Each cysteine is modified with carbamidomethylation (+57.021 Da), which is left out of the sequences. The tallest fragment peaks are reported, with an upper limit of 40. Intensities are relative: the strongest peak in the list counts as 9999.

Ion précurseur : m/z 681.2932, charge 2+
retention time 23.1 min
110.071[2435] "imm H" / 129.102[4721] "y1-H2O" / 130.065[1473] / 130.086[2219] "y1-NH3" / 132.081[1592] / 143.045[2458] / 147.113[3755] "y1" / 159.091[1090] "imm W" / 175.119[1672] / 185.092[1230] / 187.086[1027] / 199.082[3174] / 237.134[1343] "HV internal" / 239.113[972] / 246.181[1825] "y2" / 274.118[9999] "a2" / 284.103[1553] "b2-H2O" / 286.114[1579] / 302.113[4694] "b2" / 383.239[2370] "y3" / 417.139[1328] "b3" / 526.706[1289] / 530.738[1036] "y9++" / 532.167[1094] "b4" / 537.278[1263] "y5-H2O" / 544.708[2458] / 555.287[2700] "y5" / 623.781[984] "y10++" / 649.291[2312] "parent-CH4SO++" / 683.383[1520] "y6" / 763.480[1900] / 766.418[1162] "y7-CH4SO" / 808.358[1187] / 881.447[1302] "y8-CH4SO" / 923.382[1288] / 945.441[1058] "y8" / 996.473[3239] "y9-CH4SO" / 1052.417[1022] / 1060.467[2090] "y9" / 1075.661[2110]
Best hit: DWDDM[Oxidation]KGDHVK
Confidence: 99%
Modified residues: oxidation on M5
Chemical formula: C57H84N16O21S
Error: +0.1 ppm
Bonds covered: 9 of 10
Taxon: Homo sapiens
Order not shown by the fragments: G7-D8

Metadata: The sample was taken from Homo sapiens. Protease used: trypsin. Fragmentation | HCD.